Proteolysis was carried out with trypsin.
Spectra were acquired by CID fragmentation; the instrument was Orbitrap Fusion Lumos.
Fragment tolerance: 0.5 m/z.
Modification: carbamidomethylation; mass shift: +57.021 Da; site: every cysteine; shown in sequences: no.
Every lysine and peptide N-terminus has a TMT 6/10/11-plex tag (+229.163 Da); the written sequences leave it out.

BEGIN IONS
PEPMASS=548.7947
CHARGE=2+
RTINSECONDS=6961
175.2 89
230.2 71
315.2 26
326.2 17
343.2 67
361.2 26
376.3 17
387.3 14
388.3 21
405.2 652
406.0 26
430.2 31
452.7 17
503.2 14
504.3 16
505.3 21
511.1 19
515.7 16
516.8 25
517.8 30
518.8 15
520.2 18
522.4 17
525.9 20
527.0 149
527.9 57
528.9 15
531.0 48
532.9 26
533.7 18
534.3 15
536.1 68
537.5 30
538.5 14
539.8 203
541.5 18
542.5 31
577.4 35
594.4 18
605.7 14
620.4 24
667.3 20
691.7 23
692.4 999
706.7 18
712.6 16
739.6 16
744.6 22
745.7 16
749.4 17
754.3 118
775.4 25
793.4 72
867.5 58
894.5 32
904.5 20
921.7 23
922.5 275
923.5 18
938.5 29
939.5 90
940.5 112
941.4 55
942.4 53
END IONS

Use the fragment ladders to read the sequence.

The precursor sits at m/z 548.7947 with charge 2+, so the neutral mass is 1095.575 Da.

y ions: C-terminus first, starting mass water plus a proton (19.018):
y1 175.2: +156.2 = R
y3 405.2: +230.0 = a gap, perhaps D + D, or E + T, or M + V
y5 667.3: +262.1 = a gap, perhaps D + F, or D + M(+15.99), or M + M, or V + Y
y6 754.3: +87.0 = S
Between the last y ion and the whole peptide (MH+): 342.3 = L/I with the terminal +229.16

b ladder from the N-terminus, baseline proton = 1.007:
b1 343.2: +342.2 = L/I with the terminal +229.16
b2 430.2: +87.0 = S
b3 577.4: +147.2 = F
b4 692.4: +115.0 = D
b5 793.4: +101.0 = T
b6 922.5: +129.1 = E
Spacing between the final b ion and MH+ minus water: 156.1 = R

LSFDTER, calculated mass 1095.576 Da, is the peptide that was matched. Telling L from I takes more than these masses.

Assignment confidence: 99%
Peak assignments: 692.4 -> b4; 405.2 -> y3; 922.5 -> b6; 539.8 -> precursor-H2O++; 754.3 -> y6; 175.2 -> y1; 793.4 -> b5; 343.2 -> b1; 577.4 -> b3; 894.5 -> a6; 430.2 -> b2; 315.2 -> a1; 775.4 -> b5-H2O; 388.3 -> y3-NH3; 667.3 -> y5; 904.5 -> b6-H2O; 923.5 -> b6 isotope